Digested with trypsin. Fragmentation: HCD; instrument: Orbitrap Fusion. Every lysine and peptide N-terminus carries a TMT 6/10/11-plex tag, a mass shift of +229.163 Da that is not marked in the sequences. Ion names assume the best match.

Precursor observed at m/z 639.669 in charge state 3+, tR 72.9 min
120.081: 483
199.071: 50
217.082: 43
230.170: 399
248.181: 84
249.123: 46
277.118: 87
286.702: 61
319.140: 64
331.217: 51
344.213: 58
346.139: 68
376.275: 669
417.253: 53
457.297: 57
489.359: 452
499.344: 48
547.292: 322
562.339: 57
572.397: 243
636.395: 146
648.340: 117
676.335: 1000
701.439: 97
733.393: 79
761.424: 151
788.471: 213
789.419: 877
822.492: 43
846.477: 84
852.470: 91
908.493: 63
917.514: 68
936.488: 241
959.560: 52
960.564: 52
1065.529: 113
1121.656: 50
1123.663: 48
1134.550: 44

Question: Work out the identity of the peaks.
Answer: y1 +K (376.275), y2 +L (489.359), y3 +M[Oxidation] (636.395), y5 +SE (852.470), b1 +T (331.217), b3 +TD (547.292), b4 +E (676.335), b5 +I (789.419), b6 +F (936.488), b7 +E (1065.529), y3-CH4SO (572.397), y4-CH4SO (701.439), y5-CH4SO (788.471), y6-CH4SO (917.514), b8-H2O (1134.550), a4 (648.340), a5 (761.424), a6 (908.493), int(TD-H2O) (199.071), int(TD) (217.082), int(FE-CO) (249.123), int(FE) (277.118), Imm-F (120.081), tag ion (230.170)

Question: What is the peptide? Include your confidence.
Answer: TTDEIFESEM[Oxidation]LK (99%)

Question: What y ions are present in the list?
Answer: y1, y2, y3 and y5.